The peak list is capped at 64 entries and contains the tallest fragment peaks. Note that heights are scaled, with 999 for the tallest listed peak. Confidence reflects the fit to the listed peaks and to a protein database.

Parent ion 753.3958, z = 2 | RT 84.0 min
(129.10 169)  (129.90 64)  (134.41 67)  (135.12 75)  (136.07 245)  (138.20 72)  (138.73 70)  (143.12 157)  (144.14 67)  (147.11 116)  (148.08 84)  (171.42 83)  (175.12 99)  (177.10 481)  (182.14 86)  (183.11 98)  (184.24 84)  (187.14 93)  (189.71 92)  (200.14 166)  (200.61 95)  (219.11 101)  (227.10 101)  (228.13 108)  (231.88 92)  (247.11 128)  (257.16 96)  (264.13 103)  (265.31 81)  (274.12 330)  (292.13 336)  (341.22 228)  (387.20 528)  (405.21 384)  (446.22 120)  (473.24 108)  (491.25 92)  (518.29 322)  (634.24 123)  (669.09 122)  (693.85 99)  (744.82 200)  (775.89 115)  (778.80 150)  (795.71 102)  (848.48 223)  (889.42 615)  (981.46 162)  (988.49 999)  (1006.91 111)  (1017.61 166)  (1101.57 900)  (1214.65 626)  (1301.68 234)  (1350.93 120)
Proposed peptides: {"(cam)-FSLLVDSQLDSPK": "likely"}
Observed mass: 1504.777 Da
Fragment assignments: {"988.49": "y9", "1101.57": "y10", "1214.65": "y11", "889.42": "y8", "387.20": "b3-H2O", "177.10": "a1", "405.21": "b3", "292.13": "b2", "274.12": "b2-H2O", "518.29": "b4", "1301.68": "y12", "129.10": "y1-H2O", "446.22": "y4", "147.11": "y1", "264.13": "a2"}

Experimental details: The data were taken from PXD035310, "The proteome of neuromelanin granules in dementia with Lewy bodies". Species: Homo sapiens. Proteins were cut into peptides with trypsin. Run on Orbitrap Fusion Lumos, fragmented with HCD.